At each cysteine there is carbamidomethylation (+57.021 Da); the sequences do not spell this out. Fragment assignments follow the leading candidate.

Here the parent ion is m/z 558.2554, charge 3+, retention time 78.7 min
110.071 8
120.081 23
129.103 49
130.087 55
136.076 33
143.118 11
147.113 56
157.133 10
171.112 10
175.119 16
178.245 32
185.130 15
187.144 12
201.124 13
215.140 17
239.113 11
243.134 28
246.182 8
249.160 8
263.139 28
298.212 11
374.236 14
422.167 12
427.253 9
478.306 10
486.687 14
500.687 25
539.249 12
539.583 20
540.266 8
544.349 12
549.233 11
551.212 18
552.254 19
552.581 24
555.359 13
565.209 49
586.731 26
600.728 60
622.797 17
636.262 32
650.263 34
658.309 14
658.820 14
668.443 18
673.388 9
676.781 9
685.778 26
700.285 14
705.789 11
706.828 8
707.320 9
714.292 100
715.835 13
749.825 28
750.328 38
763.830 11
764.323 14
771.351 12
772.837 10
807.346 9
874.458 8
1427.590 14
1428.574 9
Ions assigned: y1 at 147.113; y2 at 246.182; y4 at 374.236; y6 at 544.349; y7 at 673.388; y12(2+) at 622.797; y13(2+) at 658.309; y16(3+) at 539.249; b15 at 1427.590; y1-H2O at 129.103; y1-NH3 at 130.087; y14-NH3(2+) at 706.828; y15-NH3(2+) at 771.351; precursor-H2O(3+) at 552.254; precursor-NH3(3+) at 552.581; imm. Y at 136.076; y16(3+) 13C at 539.583
Potential peptides:
1. GGENALAGYEEAVAGVK with a calcium ion in place of two protons (+37.947 Da) (unlocalised) 0.40

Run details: In terms of species, the sample is from Moorella thermoacetica ATCC 39073. Proteomics of the Moorella thermoacetica-CdS photosynthetic biohybrid system, aiming to clarify electron transport, CO2 fixation and energy production. Experimental condition: strain: ATCC 39073. Enzymatic digestion was performed using trypsin. Mass spectrometer: Orbitrap Fusion Lumos. Fragmentation method: HCD.